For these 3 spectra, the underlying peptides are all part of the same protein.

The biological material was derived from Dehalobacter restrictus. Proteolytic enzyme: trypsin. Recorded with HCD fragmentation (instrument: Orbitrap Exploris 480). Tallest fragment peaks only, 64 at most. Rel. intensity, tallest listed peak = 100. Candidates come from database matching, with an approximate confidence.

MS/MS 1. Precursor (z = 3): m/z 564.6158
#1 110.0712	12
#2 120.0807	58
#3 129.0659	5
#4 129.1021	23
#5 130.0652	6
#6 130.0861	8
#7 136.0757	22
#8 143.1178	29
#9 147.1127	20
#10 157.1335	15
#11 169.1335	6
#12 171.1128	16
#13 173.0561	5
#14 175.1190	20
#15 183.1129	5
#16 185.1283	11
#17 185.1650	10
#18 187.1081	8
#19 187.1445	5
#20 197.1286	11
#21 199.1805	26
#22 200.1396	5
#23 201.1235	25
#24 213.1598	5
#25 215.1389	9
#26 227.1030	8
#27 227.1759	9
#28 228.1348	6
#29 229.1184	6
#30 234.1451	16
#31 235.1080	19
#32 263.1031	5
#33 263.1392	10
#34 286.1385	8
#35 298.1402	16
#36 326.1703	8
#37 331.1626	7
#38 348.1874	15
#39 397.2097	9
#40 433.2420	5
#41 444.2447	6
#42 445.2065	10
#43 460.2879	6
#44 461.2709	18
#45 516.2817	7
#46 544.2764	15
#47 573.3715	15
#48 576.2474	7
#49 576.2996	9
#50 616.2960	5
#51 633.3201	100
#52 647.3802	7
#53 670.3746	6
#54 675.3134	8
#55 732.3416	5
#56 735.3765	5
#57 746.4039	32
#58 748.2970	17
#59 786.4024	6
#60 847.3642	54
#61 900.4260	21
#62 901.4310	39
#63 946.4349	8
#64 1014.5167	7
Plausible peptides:
#1 VPEAFMGDVIGDLNSK	0.99
Peak labels: 633.32 -> y_6, 120.08 -> Imm-F, 847.36 -> b_8, 746.40 -> y_7, 143.12 -> internal IG-CO, 201.12 -> internal DL-CO, 129.10 -> y_1-H2O, 147.11 -> y_1, 461.27 -> y_4, 234.15 -> y_2, 298.14 -> internal PEA, 171.11 -> internal IG, 348.19 -> y_3, 544.28 -> b_5, 197.13 -> b_2, 185.17 -> internal VI-CO, 445.21 -> internal PEAF, 397.21 -> b_4, 576.30 -> y_5, 130.09 -> y_1-NH3, 286.14 -> internal IGD, 675.31 -> b_6, 946.43 -> b_9, 326.17 -> b_3, 227.10 -> internal PE, 331.16 -> y_3-NH3, 576.25 -> internal PEAFM, 516.28 -> a_5, 229.12 -> internal DL, 169.13 -> a_2, 228.13 -> internal LN, 444.24 -> y_4-NH3, 200.14 -> internal LN-CO, 732.34 -> b_7, 616.30 -> y_6-NH3, 173.06 -> internal GD, 213.16 -> internal VI

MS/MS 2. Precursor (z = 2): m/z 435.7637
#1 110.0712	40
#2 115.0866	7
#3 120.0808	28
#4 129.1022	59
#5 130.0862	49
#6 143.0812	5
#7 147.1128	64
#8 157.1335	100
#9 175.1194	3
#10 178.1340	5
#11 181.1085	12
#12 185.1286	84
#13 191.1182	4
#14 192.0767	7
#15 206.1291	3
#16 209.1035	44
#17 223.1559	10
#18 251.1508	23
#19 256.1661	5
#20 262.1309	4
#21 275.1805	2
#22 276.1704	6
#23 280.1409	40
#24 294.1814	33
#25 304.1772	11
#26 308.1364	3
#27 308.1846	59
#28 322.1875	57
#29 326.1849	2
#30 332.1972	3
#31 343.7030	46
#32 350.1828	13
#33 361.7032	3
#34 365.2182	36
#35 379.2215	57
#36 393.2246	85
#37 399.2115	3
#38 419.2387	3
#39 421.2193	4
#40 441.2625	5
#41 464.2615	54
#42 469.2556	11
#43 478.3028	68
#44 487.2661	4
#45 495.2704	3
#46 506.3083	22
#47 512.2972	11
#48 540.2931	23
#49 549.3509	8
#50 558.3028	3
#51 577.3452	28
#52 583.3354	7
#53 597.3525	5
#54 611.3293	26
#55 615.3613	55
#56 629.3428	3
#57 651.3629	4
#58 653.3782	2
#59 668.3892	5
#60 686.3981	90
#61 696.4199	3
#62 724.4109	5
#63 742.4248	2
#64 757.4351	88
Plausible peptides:
#1 LAAHLAFK	0.99
Peak labels: 157.13 -> a_2, 686.40 -> y_6, 757.44 -> y_7, 393.22 -> b_4, 185.13 -> b_2, 478.30 -> y_4, 147.11 -> y_1, 308.18 -> y_5++, 129.10 -> y_1-H2O, 322.19 -> internal AHL, 379.22 -> y_7++, 615.36 -> y_5, 130.09 -> y_1-NH3, 343.70 -> y_6++, 209.10 -> internal AH, 280.14 -> internal AAH, 110.07 -> Imm-H, 365.22 -> y_3, 294.18 -> y_2, 120.08 -> Imm-F, 577.35 -> b_6, 251.15 -> internal HL, 506.31 -> b_5, 181.11 -> internal AH-CO, 469.26 -> internal HLAF, 223.16 -> internal HL-CO, 549.35 -> a_6, 115.09 -> internal AA-CO, 276.17 -> y_2-H2O, 724.41 -> b_7, 256.17 -> b_3, 143.08 -> internal AA, 696.42 -> a_7, 332.20 -> internal LAF

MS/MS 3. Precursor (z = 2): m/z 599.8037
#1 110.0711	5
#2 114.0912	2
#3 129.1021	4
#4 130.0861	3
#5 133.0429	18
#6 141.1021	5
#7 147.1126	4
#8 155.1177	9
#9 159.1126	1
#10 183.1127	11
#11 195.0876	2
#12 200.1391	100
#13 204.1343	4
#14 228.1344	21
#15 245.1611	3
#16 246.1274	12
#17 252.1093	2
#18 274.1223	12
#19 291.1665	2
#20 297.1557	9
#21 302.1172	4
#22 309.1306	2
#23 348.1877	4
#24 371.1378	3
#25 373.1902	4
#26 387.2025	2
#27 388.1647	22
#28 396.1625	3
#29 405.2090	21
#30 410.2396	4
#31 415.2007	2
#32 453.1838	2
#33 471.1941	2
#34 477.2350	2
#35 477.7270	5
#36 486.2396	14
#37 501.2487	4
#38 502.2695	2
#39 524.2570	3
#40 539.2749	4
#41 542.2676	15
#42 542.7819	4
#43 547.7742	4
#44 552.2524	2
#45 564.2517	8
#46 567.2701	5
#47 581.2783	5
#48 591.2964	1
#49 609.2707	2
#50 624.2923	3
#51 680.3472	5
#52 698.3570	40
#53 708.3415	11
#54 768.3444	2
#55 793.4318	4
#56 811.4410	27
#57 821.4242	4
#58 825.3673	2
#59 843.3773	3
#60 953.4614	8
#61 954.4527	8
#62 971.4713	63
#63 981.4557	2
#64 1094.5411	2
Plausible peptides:
#1 NIC(+57.02)LVGHGGSGK	0.99
Peak labels: 200.14 -> a_2, 971.47 -> y_10, 698.36 -> y_8, 811.44 -> y_9, 388.16 -> b_3, 228.13 -> b_2, 405.21 -> y_5, 133.04 -> Imm-C(cam), 542.27 -> y_6, 486.24 -> y_10++, 246.13 -> internal IC(+57.02)-CO, 274.12 -> internal IC(+57.02), 954.45 -> y_10-NH3, 953.46 -> y_10-H2O, 477.73 -> y_10-NH3++, 680.35 -> y_8-H2O, 110.07 -> Imm-H, 581.28 -> y_7-H2O, 129.10 -> y_1-H2O, 501.25 -> b_4, 348.19 -> y_4, 147.11 -> y_1, 542.78 -> y_11++, 793.43 -> y_9-H2O, 373.19 -> internal C(+57.02)LV, 204.13 -> y_2, 371.14 -> b_3-NH3, 130.09 -> y_1-NH3, 524.26 -> y_6-H2O, 387.20 -> y_5-H2O, 291.17 -> y_3, 195.09 -> internal GH, 477.24 -> y_10-H2O++, 252.11 -> internal GHG, 309.13 -> internal GHGG

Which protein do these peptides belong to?
Elongation factor G (GQ588_08695, A0A857DHC2).

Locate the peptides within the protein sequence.
NICLVGHGGSGK (11-22), LAAHLAFK (544-551), VPEAFMGDVIGDLNSK (572-587).

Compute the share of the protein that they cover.
The sequence coverage is 36 of 659 residues, equal to 5%.